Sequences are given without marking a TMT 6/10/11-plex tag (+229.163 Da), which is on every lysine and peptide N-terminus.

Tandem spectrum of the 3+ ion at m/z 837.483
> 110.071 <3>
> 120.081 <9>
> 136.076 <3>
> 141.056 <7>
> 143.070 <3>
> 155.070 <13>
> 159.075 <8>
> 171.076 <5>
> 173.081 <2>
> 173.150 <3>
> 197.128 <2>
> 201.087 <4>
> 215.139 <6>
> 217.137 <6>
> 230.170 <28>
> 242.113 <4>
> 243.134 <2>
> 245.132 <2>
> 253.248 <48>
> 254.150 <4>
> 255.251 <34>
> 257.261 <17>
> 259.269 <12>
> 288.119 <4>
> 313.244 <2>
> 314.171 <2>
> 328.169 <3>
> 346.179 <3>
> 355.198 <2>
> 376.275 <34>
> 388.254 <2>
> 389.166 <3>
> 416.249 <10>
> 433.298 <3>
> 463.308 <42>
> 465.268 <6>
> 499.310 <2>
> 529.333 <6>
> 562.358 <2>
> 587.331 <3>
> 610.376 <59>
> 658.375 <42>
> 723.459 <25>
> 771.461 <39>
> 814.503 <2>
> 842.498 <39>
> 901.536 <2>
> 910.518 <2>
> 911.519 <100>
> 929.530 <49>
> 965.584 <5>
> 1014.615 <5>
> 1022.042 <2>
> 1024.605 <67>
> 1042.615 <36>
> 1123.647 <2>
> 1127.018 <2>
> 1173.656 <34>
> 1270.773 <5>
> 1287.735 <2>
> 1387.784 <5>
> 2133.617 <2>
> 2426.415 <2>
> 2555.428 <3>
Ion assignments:
* 376.275 = y1 +K
* 463.308 = y2 +S
* 610.376 = y3 +F
* 723.459 = y4 +I
* 965.584 = y6 +EL
* 1123.647 = y8 +SA
* 416.249 = b1 +W
* 529.333 = b2 +L
* 658.375 = b3 +E
* 771.461 = b4 +L
* 842.498 = b5 +A
* 929.530 = b6 +S
* 1042.615 = b7 +L
* 1173.656 = b8 +M
* 1387.784 = b10 +IT
* 911.519 = b6-18
* 1024.605 = b7-18
* 388.254 = a1
* 814.503 = a5
* 901.536 = a6
* 1014.615 = a7
* 159.075 = AS internal
* 197.128 = IT-18 internal
* 201.087 = AE internal
* 215.139 = IT internal
* 217.137 = LM-28 internal
* 243.134 = LE internal
* 245.132 = LM internal
* 288.119 = SAE internal
* 314.171 = ELA internal
* 328.169 = MIT-18 internal
* 346.179 = MIT internal
* 389.166 = TSAE internal
* 120.081 = imm F
* 230.170 = cleaved tag
Top candidate: WLELASLMITSAELIFSK, almost certain
Modified residues: only the fixed ones
Matched intensity: 78%
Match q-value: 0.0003
Measured neutral mass: 2509.427 Da
Residues the ladder does not order: I9-T10, S11-A12, E13-L14

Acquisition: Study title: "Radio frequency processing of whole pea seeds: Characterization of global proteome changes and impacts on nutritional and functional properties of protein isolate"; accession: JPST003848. The sample originates from Lathyrus oleraceus subsp. oleraceus. The sample: material: seed protein isolate. Protease for the digest: trypsin. Measurements were performed with Q Exactive as the instrument.